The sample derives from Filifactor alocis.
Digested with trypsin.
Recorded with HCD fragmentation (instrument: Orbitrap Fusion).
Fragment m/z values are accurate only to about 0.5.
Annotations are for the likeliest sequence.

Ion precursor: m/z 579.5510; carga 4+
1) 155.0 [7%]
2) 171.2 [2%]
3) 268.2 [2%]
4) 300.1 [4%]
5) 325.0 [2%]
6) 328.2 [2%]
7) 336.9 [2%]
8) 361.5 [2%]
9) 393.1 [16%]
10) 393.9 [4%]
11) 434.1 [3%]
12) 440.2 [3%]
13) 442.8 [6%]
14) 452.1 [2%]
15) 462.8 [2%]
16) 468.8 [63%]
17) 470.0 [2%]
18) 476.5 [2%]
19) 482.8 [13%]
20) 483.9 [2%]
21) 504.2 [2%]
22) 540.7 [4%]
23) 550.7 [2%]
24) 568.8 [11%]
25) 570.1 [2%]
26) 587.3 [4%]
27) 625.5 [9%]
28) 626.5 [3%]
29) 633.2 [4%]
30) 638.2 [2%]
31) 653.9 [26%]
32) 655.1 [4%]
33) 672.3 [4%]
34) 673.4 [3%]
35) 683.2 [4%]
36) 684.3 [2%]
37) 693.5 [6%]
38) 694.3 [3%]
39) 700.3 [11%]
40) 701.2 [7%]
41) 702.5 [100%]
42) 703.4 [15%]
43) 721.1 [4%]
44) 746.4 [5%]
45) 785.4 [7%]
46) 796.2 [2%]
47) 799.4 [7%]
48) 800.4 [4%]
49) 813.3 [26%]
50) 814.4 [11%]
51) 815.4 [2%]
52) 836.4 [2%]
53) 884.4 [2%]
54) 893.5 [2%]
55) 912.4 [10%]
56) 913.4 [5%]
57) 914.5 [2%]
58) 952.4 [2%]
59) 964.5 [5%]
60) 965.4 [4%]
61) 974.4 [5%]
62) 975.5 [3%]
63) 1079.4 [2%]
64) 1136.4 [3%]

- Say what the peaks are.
  y14^2 (702.5); y14^3 (468.8); y13^2 (653.9); b7 (813.3); y9^2 (482.8); b7 13C (814.4); b6 (700.3); y11^2 (568.8); b8 (912.4); y12^2 (625.5); b8 13C (913.4); y9 (964.5); b6-NH3 (683.2); y11 (1136.4); y4-H2O (434.1); y8 (893.5); y7 (836.4); b6-NH3 13C (684.3)

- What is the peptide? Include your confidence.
  LNDHGYIVPGLGDAGDRIFGTK (firm)